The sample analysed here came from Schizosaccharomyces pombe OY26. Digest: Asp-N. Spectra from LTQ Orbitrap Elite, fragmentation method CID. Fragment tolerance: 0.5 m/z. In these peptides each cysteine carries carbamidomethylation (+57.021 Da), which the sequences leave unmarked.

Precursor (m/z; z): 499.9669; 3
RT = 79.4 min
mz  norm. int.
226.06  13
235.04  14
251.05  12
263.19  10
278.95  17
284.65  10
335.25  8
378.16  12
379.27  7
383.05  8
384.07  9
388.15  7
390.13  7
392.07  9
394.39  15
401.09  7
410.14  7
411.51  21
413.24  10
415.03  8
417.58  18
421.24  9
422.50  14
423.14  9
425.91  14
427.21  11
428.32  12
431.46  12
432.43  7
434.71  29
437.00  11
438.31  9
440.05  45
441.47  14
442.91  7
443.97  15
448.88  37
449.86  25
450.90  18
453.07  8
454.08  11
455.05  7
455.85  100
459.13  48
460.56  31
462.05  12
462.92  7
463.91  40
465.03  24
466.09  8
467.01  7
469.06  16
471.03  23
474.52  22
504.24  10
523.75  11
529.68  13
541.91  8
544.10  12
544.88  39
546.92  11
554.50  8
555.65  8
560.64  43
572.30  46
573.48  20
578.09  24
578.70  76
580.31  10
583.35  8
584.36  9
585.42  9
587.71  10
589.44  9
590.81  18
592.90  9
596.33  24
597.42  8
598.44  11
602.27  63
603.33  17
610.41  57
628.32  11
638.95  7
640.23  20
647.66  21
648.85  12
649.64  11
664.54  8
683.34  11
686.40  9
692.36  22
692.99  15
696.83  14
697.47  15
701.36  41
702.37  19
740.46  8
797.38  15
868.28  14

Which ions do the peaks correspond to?
* 602.27 = y5+
* 701.36 = y6+ +V
* 463.91 = y8++ +PK
* 598.44 = y10++ +RI
* 692.36 = y12++ +ST
* 459.13 = b5+
* 572.30 = b6+ +I
* 335.25 = b7++ +P
* 797.38 = b8+ +K
* 448.88 = b9++ +V
* 590.81 = b11++ +QR
* 696.83 = b13++ +LV
* 390.13 = b8-H2O++
* 683.34 = y6-H2O+ or y12-H2O++
* 573.48 = b6+ isotope
* 603.33 = y5+ isotope
* 702.37 = y6+ isotope

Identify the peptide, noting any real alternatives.
* GGSTRIPKVQRLVS - 0.99